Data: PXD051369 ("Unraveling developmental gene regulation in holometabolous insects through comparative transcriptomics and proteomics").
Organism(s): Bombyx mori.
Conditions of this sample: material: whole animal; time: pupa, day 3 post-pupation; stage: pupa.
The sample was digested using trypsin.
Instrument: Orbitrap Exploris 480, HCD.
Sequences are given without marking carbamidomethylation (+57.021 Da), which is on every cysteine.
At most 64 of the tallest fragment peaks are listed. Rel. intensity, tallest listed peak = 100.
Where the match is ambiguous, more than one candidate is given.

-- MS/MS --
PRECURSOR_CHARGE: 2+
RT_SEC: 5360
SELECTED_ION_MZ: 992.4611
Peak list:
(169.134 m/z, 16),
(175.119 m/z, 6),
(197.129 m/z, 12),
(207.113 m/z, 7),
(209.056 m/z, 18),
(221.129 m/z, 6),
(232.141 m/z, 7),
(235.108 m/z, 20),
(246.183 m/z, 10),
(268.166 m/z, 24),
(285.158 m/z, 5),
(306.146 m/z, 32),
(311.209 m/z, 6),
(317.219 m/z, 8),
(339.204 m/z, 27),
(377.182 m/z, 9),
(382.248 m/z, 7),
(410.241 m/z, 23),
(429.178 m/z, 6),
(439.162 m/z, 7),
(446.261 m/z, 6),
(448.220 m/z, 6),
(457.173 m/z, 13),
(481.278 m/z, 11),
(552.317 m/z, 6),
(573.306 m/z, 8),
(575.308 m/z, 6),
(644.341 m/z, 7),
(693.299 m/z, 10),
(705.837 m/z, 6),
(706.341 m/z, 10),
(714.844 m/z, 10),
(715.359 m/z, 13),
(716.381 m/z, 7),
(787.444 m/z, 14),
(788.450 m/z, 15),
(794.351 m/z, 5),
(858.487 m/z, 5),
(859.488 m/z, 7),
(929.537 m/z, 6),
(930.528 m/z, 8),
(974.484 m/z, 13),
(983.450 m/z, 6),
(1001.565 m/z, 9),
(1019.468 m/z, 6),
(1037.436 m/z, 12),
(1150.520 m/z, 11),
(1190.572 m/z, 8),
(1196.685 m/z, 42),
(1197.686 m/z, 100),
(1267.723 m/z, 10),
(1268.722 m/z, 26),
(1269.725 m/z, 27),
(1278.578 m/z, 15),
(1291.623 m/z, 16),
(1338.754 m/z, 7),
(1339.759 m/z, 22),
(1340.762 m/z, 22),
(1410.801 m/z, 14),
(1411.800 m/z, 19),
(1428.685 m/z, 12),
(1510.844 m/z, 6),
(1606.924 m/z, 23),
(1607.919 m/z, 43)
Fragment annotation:
209.056	b2
246.183	y2
317.219	y3
429.178	a4
439.162	b4-18
446.261	y4
457.173	b4
575.308	y5
693.299	b6
705.837	y12-18^2
706.341	y6
714.844	y12^2
794.351	b7
983.450	parent-18^2
1037.436	b9
1150.520	b10
1190.572	y10
1278.578	b11
1291.623	y11
1428.685	y12
Shortlist:
1. GETFVHTNELQMEEAVK, carrying a sodium ion in place of a proton (+21.982 Da) at an undetermined site - fairly confident